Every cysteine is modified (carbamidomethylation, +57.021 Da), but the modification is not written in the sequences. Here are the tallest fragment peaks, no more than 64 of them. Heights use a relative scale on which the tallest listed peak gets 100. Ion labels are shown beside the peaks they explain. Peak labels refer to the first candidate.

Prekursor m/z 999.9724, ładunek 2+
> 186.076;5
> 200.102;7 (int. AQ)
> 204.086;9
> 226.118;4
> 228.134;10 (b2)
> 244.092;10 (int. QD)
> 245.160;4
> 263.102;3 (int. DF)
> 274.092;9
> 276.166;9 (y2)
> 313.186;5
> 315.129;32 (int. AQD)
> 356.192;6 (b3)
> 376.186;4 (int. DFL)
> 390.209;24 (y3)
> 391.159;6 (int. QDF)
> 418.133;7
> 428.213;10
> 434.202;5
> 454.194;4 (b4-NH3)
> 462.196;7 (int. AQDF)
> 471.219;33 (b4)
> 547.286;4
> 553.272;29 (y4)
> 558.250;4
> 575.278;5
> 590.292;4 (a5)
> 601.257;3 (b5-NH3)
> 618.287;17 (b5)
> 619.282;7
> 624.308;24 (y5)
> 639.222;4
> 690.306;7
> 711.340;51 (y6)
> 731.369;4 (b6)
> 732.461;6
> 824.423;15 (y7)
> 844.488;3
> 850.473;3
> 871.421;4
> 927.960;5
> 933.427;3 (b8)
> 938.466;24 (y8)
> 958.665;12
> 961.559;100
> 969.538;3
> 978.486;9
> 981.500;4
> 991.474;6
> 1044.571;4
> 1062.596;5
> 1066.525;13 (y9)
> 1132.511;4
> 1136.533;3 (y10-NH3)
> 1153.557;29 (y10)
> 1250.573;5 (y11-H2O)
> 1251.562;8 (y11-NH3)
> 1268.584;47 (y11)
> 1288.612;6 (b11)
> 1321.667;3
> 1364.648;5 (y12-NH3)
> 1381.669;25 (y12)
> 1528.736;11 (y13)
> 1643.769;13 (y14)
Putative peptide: [Carbamyl]-LAQDFLDSQNLSAYNTR 0.99
Modifications: carbamylation on the N-terminus
Molecular formula: C85H131N25O31
Precursor mass error: -7.0 ppm
Explained intensity: 66%
Source protein: Dipeptidyl peptidase 3 (DPP3, Q9NY33)
Location: 183-199
Organism: Homo sapiens
Observed mass: 1997.930 Da

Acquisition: Sample from Homo sapiens. Recorded for this sample: strain: BT-474; material: cultured breast cancer cells; extract: full proteome, hydrophilic strong anion exchange fractionation; fraction: 12. Protease: trypsin. Fragmentation | HCD.